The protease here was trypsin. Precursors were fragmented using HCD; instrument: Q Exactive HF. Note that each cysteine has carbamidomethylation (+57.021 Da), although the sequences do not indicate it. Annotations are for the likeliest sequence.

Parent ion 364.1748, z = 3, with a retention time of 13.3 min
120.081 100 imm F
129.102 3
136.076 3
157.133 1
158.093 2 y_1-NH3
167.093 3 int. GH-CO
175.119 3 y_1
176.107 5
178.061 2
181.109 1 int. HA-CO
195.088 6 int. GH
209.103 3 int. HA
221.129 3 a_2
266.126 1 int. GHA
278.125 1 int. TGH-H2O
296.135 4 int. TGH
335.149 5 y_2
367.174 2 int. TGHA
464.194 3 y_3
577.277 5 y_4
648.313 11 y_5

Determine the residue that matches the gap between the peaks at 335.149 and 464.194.
Spacing 129.045 -> glutamate (E), residue mass 129.043.

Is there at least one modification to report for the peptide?
Nope.

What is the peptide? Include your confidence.
FTGHAIECR (99%)

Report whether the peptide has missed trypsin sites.
No.

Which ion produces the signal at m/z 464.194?
The ion y_3 accounts for m/z 464.194: the last 3 residues (ECR), charge 1+.

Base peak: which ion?
m/z 120.081: imm F, the immonium ion of phenylalanine.

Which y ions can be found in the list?
y1, y2, y3, y4 and y5.